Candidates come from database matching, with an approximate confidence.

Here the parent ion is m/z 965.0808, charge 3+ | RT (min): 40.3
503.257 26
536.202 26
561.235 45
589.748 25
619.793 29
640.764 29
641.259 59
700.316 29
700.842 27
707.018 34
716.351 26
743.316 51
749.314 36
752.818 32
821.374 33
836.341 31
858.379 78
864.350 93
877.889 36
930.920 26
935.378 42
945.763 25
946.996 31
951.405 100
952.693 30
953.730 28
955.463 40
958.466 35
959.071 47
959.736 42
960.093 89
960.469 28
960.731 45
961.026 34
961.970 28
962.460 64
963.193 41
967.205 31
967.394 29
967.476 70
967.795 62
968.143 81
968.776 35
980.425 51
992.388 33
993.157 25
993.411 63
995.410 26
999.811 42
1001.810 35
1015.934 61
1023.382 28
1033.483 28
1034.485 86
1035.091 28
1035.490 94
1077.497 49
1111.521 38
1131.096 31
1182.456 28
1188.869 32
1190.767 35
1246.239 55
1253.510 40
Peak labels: y4+ (503.26), y10++ (561.24), y11++ (589.75), y6+ (749.31), b14++ (858.38), y7+ (864.35), b15-H2O++ (877.89), y8+ (935.38), b16++ (951.41), prec-H2O+++ (959.07), b22++ (1253.51)
Leading candidate: FLLHYFGEEFDSETGEGADMDDNVR
Assignment confidence: 0.90
Chemical formula: C126H177N31O46S
Monoisotopic mass: 2892.2185 Da
Precursor mass error: +0.7 ppm
Intensity explained: 21%
Bond coverage: 8 of 24
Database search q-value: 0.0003
Residues whose order the peaks leave open: F1-T14, M20-D21, N23-R25

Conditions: The sample analysed here came from Flavobacterium sp. F52. Sample details: strain: DSM2064 (UW101); material: whole cells; medium: minimal A medium with xyloglucan. Digestion enzyme: trypsin. Instrument = Orbitrap Fusion.